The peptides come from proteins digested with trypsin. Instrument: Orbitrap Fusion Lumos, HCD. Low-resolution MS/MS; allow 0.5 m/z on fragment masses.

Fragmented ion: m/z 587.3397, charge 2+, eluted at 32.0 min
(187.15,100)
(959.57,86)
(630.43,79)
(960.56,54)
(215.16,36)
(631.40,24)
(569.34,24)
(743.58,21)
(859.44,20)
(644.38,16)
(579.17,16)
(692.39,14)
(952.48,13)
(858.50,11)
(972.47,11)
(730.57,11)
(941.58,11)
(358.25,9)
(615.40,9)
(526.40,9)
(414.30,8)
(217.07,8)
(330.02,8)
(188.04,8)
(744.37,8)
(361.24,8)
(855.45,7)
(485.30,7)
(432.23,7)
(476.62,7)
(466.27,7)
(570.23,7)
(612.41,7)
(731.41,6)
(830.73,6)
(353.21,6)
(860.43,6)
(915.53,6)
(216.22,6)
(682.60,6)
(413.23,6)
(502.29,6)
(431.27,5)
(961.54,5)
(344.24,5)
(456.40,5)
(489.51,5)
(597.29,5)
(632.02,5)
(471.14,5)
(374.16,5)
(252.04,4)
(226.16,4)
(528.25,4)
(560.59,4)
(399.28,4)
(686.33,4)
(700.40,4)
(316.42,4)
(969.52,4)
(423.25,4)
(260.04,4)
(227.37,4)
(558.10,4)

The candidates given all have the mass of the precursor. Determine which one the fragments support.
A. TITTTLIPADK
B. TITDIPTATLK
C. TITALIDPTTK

Answer: B, TITDIPTATLK.

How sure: confident, 99%
Fragment ions: 361.24 (y3), 432.23 (y4), 630.43 (y6), 743.58 (y7), 858.50 (y8), 959.57 (y9), 215.16 (b2), 431.27 (b4), 344.24 (y3-NH3), 414.30 (y4-H2O), 612.41 (y6-H2O), 941.58 (y9-H2O), 413.23 (b4-H2O), 526.40 (b5-H2O), 187.15 (a2), 579.17 (parent-NH3++), 631.40 (y6 13C), 960.56 (y9 13C)